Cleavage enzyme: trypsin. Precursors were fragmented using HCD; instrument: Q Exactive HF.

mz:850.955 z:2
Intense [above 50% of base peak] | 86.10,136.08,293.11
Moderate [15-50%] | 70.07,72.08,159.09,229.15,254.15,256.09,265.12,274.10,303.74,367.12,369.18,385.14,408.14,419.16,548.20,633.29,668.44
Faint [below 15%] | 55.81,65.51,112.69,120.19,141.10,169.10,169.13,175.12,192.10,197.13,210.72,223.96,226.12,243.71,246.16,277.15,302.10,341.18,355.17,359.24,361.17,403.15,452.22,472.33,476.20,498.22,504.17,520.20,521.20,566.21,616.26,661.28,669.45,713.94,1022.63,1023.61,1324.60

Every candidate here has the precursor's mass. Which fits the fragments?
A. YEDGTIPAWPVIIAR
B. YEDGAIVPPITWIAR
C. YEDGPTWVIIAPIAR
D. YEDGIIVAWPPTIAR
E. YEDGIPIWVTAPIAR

Option A: YEDGTIPAWPVIIAR.

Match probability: 0.99
Peak assignments: 70.07 is imm P, 72.08 is imm V, 86.10 is imm L/I, 136.08 is imm Y, 141.10 is int PA-CO, 159.09 is imm W, 169.10 is int PA, 169.13 is int PV-CO, 175.12 is y1, 197.13 is int PV, 246.16 is y2, 256.09 is int DGT-H2O, 265.12 is a2, 274.10 is int DGT, 293.11 is b2, 302.10 is int EDG, 355.17 is int PAW, 359.24 is y3, 403.15 is int EDGT, 408.14 is b3, 472.33 is y4, 548.20 is b5-H2O, 566.21 is b5, 661.28 is b6-H2O, 668.44 is y6, 1022.63 is y9